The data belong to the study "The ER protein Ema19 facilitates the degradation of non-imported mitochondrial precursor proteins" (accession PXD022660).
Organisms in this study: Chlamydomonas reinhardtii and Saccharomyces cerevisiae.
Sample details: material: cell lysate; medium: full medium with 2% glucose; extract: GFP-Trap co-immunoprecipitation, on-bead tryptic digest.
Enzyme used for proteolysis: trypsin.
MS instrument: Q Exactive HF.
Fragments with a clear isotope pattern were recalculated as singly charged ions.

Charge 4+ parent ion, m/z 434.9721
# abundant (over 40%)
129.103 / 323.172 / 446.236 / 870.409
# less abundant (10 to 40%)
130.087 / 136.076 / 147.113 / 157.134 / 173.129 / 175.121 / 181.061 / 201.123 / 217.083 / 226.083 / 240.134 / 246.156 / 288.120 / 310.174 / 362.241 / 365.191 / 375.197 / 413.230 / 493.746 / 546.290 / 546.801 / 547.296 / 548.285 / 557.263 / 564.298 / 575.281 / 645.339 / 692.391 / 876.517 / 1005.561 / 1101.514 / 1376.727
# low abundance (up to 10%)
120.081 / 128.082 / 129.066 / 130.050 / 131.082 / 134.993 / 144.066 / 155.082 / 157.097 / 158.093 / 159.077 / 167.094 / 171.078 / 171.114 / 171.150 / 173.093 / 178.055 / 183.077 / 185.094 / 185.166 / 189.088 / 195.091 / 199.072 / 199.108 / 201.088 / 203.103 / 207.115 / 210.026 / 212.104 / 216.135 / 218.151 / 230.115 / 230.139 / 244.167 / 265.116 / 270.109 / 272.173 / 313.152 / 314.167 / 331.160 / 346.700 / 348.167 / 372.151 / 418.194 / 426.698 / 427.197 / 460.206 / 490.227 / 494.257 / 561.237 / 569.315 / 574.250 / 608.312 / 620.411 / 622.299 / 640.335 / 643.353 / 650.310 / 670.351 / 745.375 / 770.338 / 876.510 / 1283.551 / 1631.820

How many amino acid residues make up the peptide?
The peptide is 16 residues long.

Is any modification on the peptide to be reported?
No reportable modification.

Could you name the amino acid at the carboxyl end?
K, that is, lysine.

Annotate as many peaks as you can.
- 129.103: y1-H2O
- 130.087: y1-NH3
- 147.113: y1
- 185.094: b2-H2O
- 203.103: b2
- 270.109: internal-ASE-H2O
- 288.120: internal-ASE
- 313.152: b3-H2O
- 331.160: b3
- 346.700: y6++
- 362.241: y3
- 372.151: internal-QEN
- 418.194: internal-KSDS
- 460.206: b4
- 546.290: y5-H2O
- 546.801: y10++
- 564.298: y5
- 574.250: b5
- 622.299: b12-NH3++
- 692.391: y6
- 876.517: y8
- 1005.561: y9

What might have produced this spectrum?
TTQENASEAIKSDSKK [0.99]